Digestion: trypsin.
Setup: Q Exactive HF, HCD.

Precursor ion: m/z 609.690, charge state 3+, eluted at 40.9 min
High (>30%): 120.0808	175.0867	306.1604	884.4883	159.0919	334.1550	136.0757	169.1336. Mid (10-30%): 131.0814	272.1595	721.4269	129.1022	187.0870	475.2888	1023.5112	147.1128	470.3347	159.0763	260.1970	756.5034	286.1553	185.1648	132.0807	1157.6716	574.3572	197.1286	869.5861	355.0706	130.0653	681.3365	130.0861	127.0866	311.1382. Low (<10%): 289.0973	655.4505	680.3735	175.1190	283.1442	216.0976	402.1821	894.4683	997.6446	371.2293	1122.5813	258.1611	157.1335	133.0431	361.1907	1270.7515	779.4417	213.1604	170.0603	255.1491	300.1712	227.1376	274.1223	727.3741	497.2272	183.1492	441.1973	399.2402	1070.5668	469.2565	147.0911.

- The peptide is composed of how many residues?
  Its length is 16 residues.

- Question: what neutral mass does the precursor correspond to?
  The expression (m/z − 1.00728) × 3 evaluates to 1826.048 Da.

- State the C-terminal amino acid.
  Lysine (K).

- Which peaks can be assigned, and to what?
  147.1128 is y1 +K; 260.1970 is y2 +L; 470.3347 is y4 +PI; 655.4505 is y6 +GK; 756.5034 is y7 +T; 869.5861 is y8 +L; 997.6446 is y9 +Q; 1157.6716 is y10 +C[Carbamidomethyl]; 1270.7515 is y11 +L; 159.0763 is b2 +SA; 272.1595 is b3 +I; 371.2293 is b4 +V; 129.1022 is y1-18; 130.0861 is y1-17; 131.0814 is a2; 399.2402 is int IVW; 402.1821 is int LC[Carbamidomethyl]Q; 133.0431 is imm C(cam); 159.0919 is imm W

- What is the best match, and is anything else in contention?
  - SAIVWLC[Carbamidomethyl]QLTGKPILK (prob. 99%)
Probable second peptide in the scan: FWYFVSQLK [z=2] - 334.1550 is b2; 475.2888 is y4; 574.3572 is y5; 721.4269 is y6; 884.4883 is y7; 1070.5668 is y8